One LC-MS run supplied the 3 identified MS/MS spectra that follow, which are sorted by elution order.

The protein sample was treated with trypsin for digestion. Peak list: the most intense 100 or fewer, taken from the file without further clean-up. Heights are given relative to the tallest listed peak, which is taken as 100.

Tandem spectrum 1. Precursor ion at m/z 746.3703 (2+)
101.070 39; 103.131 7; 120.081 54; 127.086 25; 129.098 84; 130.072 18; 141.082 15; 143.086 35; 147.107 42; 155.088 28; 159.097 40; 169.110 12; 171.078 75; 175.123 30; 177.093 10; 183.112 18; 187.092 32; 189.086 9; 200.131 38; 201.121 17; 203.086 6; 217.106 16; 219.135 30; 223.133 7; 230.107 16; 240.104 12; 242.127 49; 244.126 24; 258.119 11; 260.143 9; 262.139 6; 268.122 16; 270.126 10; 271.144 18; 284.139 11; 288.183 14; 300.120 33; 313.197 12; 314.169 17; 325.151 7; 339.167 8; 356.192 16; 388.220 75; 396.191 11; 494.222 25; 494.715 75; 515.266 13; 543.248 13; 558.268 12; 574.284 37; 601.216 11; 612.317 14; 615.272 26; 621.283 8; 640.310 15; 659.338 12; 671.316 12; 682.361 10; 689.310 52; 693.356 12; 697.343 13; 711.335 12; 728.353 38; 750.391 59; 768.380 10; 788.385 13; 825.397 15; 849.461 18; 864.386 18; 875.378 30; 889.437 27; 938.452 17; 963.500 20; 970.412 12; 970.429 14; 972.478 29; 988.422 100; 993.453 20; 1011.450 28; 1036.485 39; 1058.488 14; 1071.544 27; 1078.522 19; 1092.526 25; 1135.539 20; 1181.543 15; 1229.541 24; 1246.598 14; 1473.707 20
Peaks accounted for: 659.34 y5, 788.39 y6 +E, 889.44 y7 +T, 1036.49 y8 +M[Oxidation], 1135.54 y9 +V, 356.19 b3 +NLQ, 972.48 y8-CH4SO, 1071.54 y9-CH4SO, 339.17 b3-NH3, 101.07 imm(Q)
Best match: NLQVM[Oxidation]TENQELR picked at isotope +1 (85%)
Matched intensity: 11%; Measured neutral mass: 1490.726 Da (M+1 peak)

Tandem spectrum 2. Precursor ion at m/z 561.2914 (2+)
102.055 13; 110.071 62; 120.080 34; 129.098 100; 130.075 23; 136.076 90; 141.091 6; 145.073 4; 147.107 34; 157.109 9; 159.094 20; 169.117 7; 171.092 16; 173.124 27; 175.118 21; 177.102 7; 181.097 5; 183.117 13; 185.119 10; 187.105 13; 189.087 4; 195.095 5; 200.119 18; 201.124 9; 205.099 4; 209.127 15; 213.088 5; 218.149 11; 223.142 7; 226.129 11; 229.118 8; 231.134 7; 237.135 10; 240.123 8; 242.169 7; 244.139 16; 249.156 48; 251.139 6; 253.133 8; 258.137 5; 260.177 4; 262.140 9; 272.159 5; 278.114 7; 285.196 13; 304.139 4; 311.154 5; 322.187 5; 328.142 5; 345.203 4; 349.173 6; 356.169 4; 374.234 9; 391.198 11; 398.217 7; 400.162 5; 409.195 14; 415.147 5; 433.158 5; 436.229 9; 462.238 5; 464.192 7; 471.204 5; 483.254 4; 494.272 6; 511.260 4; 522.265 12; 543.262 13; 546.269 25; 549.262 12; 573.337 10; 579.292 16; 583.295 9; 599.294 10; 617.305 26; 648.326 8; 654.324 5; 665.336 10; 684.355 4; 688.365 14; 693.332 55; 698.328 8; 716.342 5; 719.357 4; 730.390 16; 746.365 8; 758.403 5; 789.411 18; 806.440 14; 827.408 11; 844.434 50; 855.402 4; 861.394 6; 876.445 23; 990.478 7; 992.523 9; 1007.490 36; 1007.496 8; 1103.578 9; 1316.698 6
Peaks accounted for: 262.14 y2 +DK, 546.27 y4 +HF, 617.31 y5 +A, 730.39 y6 +L, 844.43 y7 +N, 1007.50 y8 +Y, 391.20 b3 +IYN, 599.29 y5-H2O, 827.41 y7-NH3, 990.48 y8-NH3, 322.19 int LAH, 400.16 int HFD, 436.23 int NLAH, 462.24 int YNLA, 110.07 imm(H), 120.08 imm(F), 136.08 imm(Y)
Best match: IYNLAHFDK picked at isotope +1 (99%)
Matched intensity: 28%; Measured neutral mass: 1120.568 Da (M+1 peak)

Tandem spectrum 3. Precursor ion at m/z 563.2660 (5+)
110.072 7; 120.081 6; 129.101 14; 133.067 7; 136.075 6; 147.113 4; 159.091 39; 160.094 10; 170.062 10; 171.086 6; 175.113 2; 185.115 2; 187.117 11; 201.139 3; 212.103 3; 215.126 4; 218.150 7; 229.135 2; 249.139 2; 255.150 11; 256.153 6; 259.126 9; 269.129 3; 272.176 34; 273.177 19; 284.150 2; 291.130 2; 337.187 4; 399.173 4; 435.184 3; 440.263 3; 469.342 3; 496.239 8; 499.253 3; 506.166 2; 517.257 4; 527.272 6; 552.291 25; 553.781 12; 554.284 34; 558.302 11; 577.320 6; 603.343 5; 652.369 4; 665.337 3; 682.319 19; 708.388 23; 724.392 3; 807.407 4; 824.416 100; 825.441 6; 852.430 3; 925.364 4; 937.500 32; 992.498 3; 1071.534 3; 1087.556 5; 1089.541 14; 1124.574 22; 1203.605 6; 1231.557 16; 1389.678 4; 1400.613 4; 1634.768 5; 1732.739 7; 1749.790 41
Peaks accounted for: 147.11 y1 +K, 218.15 y2 +A, 496.24 y4 +YD, 682.32 y5 +W, 852.43 y7 +GL, 440.26 b4, 577.32 b5 +H, 724.39 b6 +F, 825.44 b7 +T, 1203.61 b11, 1389.68 b12 +W, 1634.77 b14 +MN, 1749.79 b15 +D, 129.10 y1-H2O, 992.50 b9-NH3, 1732.74 b15-NH3, 1231.56 b21-H2O(2+), 110.07 imm(H), 120.08 imm(F), 136.08 imm(Y), 159.09 imm(W), 160.09 imm(W) M+1
Best match: RPSVHFTPSHGWMNDPNGLWYDAK (99%)
Matched intensity: 32%; Measured neutral mass: 2811.294 Da; Cleavage: one end was not made by the enzyme